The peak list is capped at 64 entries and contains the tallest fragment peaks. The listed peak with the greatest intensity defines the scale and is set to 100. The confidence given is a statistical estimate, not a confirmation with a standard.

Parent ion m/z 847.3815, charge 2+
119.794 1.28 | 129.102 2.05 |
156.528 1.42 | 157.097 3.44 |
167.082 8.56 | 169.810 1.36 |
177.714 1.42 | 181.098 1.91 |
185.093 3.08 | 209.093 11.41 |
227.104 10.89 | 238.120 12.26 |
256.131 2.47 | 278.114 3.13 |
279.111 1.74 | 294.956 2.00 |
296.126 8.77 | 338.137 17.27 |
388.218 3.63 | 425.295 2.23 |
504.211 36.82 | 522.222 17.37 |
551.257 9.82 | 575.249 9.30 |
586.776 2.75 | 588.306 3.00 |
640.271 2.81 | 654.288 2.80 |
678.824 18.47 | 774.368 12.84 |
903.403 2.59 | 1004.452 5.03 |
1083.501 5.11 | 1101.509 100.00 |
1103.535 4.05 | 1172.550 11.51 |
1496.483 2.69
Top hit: [Gln->pyro-Glu]-QPEPSAPTEGEEASGPK, 0.99
Chemical formula: C71H108N18O30; Source protein: Paralemmin-3 (PALM3, A6NDB9); Observed mass: 1692.748 Da; Order taken from the database: Q1-P2, P4-S5, G10-E11, E12-A13, S14-K17
Peak labels: 129.102 = y1-H2O | 157.097 = PS-CO internal | 167.082 = PS-H2O internal | 181.098 = a2 | 185.093 = PS internal | 209.093 = b2 | 227.104 = PE internal | 238.120 = PSA-H2O internal | 256.131 = PSA internal | 338.137 = b3 | 388.218 = y4 | 504.211 = b5-H2O | 522.222 = b5 | 551.257 = y11 2+ | 575.249 = b6-H2O | 586.776 = y12 2+ | 588.306 = y6 | 678.824 = y14 2+ | 774.368 = y8 | 903.403 = y9 | 1004.452 = y10 | 1083.501 = y11-H2O | 1101.509 = y11 | 1172.550 = y12

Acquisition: Sample source (organism): Homo sapiens. Proteolysis was carried out with trypsin. The fragments were produced by HCD.